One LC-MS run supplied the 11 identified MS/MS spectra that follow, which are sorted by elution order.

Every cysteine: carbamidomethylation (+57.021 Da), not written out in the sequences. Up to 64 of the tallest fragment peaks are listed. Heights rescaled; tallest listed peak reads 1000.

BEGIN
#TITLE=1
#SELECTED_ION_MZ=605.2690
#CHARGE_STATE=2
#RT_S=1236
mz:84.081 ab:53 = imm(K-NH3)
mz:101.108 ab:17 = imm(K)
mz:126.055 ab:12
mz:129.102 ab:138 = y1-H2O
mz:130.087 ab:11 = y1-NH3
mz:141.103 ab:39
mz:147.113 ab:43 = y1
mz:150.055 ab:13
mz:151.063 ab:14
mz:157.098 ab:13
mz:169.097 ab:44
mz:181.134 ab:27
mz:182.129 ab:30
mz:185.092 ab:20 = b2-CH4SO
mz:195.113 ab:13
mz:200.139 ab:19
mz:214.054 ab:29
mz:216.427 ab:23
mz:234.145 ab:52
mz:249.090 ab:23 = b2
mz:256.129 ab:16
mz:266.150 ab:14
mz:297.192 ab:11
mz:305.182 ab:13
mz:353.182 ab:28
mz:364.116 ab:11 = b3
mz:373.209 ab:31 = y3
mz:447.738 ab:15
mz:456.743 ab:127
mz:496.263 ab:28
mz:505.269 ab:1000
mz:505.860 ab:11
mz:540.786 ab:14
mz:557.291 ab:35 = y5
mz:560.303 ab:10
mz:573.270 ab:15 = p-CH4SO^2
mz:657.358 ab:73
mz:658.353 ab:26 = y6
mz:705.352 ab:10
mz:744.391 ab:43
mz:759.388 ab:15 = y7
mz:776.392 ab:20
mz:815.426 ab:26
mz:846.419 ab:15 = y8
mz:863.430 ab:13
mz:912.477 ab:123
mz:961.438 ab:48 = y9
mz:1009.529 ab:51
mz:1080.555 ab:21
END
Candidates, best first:
  TM[Oxidation]DSTTPSPEK (prob. 0.90)
Probable co-eluting peptide: KAPPASPPSAASK, 2+, precursor 604.84. Ions: 200.14 = b2 | 234.15 = y2 | 297.19 = b3 | 305.18 = y3 | 560.30 = y6 | 657.36 = y7 | 744.39 = y8 | 815.43 = y9 | 912.48 = y10 | 1009.53 = y11

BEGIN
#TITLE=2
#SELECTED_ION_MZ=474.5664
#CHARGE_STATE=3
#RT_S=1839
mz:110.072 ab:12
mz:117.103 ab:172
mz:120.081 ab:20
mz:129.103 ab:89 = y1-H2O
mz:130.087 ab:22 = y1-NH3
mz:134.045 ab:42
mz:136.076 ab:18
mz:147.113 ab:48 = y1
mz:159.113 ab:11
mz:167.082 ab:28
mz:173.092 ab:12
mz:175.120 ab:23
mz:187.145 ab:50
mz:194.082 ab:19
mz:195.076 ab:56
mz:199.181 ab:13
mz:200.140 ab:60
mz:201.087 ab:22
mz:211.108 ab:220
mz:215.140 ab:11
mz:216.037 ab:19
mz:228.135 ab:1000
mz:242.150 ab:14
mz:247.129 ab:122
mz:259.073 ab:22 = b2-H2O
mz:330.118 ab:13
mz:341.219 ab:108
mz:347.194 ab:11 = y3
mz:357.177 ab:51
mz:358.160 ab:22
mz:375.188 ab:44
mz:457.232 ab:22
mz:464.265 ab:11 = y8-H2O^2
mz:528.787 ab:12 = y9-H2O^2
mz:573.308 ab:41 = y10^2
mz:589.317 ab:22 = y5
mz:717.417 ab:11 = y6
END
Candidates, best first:
  EM[Oxidation]AEEVKEIAEK (prob. 0.90)

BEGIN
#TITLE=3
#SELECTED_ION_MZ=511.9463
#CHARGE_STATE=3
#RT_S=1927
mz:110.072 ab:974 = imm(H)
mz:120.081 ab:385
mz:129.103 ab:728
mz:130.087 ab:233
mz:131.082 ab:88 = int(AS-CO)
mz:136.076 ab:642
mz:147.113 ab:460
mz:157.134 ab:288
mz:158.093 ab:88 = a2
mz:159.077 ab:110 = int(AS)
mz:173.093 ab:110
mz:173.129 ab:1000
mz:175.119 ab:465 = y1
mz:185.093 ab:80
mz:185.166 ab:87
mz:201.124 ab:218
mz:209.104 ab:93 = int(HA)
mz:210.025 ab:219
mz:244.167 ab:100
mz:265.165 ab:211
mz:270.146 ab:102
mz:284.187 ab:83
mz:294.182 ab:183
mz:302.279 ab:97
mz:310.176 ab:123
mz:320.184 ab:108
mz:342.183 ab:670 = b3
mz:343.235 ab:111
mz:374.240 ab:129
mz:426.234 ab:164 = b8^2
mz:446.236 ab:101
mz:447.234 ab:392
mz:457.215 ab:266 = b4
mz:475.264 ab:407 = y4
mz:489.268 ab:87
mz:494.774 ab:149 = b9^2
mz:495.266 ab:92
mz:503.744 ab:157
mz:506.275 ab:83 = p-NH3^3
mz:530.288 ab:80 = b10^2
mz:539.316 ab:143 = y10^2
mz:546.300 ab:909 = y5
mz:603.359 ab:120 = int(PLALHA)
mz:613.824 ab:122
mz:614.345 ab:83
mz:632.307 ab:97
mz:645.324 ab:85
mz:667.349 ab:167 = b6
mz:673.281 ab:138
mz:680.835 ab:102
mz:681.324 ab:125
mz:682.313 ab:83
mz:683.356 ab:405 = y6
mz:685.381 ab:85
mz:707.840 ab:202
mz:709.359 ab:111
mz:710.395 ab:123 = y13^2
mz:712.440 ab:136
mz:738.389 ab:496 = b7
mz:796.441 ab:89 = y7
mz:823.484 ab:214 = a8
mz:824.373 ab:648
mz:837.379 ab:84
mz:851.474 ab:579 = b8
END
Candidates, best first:
  NARDPLALHASVNR (prob. 0.99)

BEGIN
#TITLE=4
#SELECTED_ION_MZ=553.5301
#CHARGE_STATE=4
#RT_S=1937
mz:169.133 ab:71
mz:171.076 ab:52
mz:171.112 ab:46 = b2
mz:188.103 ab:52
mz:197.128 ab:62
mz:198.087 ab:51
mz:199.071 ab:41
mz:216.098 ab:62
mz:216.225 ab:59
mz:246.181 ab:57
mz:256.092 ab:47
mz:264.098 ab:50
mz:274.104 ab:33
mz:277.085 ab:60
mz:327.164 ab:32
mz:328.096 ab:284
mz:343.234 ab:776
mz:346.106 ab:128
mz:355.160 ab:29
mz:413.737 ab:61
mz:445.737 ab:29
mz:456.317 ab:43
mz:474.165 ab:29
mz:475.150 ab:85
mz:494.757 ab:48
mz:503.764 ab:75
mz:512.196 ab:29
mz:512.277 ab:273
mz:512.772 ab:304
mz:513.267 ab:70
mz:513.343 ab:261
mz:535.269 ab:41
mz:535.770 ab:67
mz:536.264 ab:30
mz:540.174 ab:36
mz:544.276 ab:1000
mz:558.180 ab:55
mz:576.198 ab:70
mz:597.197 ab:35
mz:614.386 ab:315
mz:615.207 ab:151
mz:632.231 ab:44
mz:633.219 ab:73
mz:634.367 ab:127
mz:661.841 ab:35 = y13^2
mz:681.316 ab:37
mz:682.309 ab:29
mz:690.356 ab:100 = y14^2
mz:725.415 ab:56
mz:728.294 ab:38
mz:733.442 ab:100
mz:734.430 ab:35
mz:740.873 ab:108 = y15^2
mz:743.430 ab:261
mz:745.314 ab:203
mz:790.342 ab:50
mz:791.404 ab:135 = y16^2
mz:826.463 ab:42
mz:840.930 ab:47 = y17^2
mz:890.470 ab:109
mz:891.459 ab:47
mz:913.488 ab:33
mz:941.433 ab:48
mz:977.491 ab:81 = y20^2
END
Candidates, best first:
  VASGSEVTTGGGEHRVDITGGPK (prob. 0.90)
Probable co-eluting peptide: QSM[Oxidation]ETGLPVK, 2+, precursor 553.28. Ions: 216.10 = b2 | 246.18 = y2 | 343.23 = y3 | 456.32 = y4 | 614.39 = y6 | 743.43 = y7

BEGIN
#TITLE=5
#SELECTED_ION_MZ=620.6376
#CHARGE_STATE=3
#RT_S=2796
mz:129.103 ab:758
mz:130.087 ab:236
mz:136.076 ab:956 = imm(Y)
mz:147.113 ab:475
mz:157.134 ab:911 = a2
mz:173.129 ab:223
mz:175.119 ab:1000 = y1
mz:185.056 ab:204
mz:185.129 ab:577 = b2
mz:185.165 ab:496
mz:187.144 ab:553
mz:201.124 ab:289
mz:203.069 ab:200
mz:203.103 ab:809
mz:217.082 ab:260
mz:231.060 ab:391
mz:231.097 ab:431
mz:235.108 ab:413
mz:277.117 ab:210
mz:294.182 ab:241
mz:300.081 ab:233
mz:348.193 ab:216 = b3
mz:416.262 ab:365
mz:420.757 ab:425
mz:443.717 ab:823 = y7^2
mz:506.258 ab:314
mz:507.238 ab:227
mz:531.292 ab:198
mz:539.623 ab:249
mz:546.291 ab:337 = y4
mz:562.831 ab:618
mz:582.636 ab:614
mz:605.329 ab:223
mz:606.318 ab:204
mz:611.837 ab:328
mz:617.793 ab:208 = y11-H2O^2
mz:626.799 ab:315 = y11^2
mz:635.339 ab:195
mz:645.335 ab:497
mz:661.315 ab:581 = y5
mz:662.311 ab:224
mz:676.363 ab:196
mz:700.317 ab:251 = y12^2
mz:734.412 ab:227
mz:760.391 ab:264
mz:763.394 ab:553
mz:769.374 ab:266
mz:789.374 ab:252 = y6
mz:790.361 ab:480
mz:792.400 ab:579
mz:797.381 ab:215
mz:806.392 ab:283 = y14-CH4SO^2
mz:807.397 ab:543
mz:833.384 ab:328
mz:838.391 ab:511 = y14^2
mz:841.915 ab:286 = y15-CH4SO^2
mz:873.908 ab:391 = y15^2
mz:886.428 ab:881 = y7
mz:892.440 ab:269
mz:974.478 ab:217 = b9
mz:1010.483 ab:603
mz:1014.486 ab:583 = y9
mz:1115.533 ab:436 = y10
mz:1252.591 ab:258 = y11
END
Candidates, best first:
  IAYLM[Oxidation]HTGAPQDELER (prob. 0.99)

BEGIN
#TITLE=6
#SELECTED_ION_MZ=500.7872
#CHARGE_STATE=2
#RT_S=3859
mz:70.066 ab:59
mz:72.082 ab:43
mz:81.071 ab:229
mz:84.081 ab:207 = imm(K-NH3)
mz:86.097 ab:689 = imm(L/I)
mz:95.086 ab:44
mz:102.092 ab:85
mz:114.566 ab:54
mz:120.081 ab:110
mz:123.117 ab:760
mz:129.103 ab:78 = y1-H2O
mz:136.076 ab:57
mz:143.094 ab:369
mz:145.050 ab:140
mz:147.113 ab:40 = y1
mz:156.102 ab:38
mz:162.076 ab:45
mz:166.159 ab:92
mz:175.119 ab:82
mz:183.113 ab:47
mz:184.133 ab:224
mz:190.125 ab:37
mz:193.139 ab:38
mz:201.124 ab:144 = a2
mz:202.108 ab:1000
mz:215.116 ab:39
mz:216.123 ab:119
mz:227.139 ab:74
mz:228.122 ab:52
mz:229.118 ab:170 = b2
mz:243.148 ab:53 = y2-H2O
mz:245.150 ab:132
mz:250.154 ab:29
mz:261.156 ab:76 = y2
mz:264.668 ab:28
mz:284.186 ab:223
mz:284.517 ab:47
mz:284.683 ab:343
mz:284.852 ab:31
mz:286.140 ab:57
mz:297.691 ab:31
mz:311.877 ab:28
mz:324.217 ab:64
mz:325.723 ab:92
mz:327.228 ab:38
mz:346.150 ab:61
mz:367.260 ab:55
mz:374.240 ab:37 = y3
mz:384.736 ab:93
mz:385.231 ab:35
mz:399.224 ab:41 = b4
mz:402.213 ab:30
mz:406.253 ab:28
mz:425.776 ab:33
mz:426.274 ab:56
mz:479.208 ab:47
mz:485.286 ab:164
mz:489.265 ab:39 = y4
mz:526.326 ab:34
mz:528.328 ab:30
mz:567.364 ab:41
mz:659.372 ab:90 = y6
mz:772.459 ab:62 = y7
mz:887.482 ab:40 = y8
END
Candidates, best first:
  IDLGIDLNK (prob. 0.99)

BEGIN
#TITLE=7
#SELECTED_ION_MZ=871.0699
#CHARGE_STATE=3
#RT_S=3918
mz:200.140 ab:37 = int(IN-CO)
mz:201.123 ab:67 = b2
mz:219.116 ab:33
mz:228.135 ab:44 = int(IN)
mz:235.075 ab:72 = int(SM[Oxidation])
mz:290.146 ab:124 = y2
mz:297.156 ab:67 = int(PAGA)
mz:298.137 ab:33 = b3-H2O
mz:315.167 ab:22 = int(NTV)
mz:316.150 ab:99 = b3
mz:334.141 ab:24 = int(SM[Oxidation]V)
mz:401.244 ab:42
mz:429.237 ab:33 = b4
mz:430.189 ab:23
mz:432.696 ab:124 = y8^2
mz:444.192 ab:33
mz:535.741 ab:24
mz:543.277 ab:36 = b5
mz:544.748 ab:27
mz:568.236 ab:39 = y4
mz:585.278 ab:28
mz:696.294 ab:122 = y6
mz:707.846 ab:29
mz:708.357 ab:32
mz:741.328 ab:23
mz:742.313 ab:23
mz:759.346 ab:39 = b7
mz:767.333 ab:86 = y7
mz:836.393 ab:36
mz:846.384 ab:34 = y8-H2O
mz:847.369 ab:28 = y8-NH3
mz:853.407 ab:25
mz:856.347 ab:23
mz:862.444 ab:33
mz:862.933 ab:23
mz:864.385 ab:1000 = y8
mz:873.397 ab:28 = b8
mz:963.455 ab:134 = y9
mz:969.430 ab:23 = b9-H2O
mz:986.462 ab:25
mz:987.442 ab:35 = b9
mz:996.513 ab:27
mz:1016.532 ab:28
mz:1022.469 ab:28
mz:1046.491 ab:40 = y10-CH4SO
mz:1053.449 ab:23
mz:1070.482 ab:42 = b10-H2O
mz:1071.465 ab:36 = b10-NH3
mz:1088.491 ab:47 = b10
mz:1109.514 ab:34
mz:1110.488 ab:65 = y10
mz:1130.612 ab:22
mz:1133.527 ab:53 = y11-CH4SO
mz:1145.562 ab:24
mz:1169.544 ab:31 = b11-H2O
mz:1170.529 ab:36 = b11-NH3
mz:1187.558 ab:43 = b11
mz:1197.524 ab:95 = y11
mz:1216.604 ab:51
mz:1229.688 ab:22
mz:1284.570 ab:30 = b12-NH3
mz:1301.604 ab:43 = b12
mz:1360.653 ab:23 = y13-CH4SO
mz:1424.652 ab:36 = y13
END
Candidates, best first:
  ISDINTDNNTVNLSM[Oxidation]VPAGAYDDR (prob. 0.99)

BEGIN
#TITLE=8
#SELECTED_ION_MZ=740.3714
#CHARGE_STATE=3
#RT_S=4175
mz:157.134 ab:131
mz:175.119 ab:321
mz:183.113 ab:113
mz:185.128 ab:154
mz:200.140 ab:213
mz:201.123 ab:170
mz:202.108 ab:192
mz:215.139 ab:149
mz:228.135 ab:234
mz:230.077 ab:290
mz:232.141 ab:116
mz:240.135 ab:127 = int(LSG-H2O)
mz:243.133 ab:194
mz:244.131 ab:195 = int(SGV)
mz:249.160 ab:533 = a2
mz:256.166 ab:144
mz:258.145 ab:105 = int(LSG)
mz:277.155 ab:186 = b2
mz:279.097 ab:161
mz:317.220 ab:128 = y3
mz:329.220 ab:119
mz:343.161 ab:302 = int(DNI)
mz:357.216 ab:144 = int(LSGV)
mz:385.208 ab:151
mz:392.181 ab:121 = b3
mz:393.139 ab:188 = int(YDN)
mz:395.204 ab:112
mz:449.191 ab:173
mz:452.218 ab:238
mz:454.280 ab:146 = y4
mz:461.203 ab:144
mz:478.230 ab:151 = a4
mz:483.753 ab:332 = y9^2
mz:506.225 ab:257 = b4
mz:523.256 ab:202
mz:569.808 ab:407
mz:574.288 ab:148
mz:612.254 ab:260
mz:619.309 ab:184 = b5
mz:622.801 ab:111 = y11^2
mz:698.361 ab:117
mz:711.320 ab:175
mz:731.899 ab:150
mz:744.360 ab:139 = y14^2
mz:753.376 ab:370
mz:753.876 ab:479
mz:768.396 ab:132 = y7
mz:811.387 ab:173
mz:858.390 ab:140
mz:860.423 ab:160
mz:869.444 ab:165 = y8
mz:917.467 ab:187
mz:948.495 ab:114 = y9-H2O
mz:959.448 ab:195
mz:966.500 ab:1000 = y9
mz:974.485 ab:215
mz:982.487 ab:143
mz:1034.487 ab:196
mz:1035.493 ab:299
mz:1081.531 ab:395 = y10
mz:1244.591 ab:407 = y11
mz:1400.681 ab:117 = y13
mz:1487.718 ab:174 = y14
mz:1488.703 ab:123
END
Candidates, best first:
  IYDNILSGVYDPTNEAHGIK (prob. 0.99)

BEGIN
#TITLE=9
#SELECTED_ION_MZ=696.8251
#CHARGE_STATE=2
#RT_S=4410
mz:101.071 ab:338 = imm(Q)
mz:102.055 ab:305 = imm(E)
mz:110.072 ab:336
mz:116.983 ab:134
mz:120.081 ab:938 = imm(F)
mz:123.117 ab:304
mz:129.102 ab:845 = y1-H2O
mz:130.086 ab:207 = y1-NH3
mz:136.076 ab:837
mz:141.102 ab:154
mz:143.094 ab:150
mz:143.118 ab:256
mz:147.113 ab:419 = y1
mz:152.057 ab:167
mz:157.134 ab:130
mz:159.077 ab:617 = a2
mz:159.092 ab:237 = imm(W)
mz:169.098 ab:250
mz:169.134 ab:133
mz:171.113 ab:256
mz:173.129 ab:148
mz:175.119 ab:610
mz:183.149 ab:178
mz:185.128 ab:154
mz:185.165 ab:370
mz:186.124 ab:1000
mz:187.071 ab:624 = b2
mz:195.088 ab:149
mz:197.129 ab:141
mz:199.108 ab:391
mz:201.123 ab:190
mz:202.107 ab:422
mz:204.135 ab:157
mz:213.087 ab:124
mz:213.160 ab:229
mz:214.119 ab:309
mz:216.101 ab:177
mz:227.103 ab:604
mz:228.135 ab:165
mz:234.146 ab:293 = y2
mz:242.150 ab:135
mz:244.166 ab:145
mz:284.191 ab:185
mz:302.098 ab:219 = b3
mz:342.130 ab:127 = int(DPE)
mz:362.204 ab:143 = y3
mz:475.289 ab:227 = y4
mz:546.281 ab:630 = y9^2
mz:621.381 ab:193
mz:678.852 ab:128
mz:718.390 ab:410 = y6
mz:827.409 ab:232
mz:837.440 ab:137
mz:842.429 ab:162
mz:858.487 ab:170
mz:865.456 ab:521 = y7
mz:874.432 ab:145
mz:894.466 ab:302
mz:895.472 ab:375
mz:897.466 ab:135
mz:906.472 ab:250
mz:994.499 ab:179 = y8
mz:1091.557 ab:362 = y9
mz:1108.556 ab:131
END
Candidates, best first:
  DADPEFGWLQSK (prob. 0.99)

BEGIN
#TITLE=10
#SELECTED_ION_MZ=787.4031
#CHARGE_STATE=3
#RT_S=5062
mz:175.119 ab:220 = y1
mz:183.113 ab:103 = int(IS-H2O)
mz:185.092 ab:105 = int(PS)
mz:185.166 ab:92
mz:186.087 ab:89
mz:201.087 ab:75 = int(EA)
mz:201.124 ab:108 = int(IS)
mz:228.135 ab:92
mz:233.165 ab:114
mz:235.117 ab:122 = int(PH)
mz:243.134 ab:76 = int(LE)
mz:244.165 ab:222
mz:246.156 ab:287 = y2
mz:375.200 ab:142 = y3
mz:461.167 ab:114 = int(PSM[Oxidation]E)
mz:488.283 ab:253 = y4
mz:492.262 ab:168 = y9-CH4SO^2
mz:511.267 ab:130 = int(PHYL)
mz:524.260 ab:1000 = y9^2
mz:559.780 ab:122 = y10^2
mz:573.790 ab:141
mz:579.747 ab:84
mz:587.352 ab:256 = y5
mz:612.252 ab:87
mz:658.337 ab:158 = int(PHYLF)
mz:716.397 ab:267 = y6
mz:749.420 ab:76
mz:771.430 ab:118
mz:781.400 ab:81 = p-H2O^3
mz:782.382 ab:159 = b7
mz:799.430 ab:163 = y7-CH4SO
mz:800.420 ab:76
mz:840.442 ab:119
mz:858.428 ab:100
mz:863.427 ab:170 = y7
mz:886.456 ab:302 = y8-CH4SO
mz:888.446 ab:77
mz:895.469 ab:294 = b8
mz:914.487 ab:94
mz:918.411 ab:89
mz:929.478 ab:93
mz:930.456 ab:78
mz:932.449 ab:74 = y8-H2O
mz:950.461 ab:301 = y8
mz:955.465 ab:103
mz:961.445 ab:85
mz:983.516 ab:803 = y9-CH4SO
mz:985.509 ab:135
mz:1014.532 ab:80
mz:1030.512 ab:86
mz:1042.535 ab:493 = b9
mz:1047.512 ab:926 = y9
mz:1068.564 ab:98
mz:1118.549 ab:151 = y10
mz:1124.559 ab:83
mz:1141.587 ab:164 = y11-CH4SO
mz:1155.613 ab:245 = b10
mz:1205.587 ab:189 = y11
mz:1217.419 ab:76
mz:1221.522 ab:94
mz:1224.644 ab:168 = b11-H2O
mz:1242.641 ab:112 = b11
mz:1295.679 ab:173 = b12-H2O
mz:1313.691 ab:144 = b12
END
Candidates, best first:
  GVLDPHYLFISAPSM[Oxidation]EVLEAR (prob. 0.99)

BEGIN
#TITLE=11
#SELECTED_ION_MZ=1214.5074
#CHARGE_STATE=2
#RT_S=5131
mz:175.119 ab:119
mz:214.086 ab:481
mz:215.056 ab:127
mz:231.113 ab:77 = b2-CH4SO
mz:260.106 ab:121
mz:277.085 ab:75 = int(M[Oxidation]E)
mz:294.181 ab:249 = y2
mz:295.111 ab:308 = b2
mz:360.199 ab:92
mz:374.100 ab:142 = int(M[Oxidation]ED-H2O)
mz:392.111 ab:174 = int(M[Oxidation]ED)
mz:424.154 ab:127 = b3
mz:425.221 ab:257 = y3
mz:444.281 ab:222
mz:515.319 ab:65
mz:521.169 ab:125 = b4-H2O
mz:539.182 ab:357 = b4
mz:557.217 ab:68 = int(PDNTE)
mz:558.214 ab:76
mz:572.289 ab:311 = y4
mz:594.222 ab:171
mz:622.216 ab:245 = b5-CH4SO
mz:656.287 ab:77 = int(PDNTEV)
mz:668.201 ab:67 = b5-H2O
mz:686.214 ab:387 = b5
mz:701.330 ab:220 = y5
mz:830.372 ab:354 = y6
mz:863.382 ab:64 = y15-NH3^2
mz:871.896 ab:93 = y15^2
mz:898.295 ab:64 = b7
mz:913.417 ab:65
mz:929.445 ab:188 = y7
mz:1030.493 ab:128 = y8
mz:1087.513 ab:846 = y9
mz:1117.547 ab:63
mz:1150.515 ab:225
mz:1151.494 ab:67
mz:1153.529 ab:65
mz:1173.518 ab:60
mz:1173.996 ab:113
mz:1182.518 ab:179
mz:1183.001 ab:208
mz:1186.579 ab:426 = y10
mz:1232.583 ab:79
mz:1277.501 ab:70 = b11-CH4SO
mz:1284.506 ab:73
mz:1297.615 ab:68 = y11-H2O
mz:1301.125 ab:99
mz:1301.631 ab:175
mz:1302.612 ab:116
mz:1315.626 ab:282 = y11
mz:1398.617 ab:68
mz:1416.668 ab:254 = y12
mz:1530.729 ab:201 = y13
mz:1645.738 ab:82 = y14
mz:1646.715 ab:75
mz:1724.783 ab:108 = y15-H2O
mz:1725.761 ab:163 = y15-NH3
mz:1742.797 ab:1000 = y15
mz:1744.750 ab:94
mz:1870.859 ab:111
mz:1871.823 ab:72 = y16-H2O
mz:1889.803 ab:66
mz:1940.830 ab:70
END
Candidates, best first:
  FM[Oxidation]EDM[Oxidation]PDNTEVGTVEEFMFK (prob. 0.99)

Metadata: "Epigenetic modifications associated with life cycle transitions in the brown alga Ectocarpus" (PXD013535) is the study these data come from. Sample species: Ectocarpus siliculosus. Histones acid-extracted from isolated nuclei, TCA-precipitated, separated on 14% SDS-PAGE; bands excised and digested with trypsin/LysC (or chymotrypsin, ArgC, elastase); nanoLC-MS/MS on Q Exactive HF-X or TripleTOF 6600, Mascot search. The sample: strain: Ec32; material: histones from isolated nuclei; extract: acid-extracted histones, SDS-PAGE gel band, protease digest. The digesting enzyme was trypsin. Spectra were recorded on Q Exactive HF-X using HCD fragmentation.